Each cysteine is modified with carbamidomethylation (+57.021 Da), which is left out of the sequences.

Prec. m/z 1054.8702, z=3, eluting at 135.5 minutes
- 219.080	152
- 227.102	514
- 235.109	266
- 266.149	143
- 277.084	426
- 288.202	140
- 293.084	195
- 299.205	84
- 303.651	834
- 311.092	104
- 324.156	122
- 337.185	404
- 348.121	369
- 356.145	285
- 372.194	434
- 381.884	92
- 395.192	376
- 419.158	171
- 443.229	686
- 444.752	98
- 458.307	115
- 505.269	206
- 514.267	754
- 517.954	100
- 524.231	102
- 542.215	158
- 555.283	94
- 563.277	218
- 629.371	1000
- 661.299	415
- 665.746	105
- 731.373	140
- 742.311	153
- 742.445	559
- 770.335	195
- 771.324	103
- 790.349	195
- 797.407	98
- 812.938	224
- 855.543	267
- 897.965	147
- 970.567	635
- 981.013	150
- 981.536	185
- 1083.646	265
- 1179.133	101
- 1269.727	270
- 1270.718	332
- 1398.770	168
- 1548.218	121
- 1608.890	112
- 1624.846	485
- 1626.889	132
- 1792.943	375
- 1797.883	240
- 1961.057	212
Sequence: EFLAAM(ox)EPEPAPAPAPEEWLDILGNGLLR, 90%
Elemental formula: C144H220N34O44S
Precursor mass error: +4.6 ppm
Bonds covered: 12 of 28
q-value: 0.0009
Taxon: Homo sapiens
Measured neutral mass: 3161.589 Da
Fragment assignments: y6 = 629.371 | b5-H2O = 514.267 | b4-H2O = 443.229 | y9 = 970.567 | y7 = 742.445 | internal-EP = 227.102 | y14 = 1624.846 | b3-H2O = 372.194 | internal-M(ox)E = 277.084 | b6-H2O = 661.299 | internal-PAPA = 337.185 | internal-PEPA = 395.192 | y16 = 1792.943 | internal-AM(ox)E = 348.121 | internal-EPE = 356.145 | y11 = 1269.727 | y8 = 855.543 | y10 = 1083.646 | y14^2 = 812.938 | internal-PEPAPA = 563.277 | y18 = 1961.057 | b7-H2O = 790.349 | internal-PEEWLD = 770.335 | internal-AAM(ox)E = 419.158 | y12 = 1398.770 | internal-AM(ox) = 219.080 | y18^2 = 981.013 | internal-PAP = 266.149 | y2 = 288.202 | internal-PEP = 324.156 | y4 = 458.307 | internal-PAPEE = 524.231

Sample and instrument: Organisms in this study: Caenorhabditis elegans and Homo sapiens. Enzymatic digestion was performed using trypsin. Spectra were recorded on Q Exactive HF using HCD fragmentation.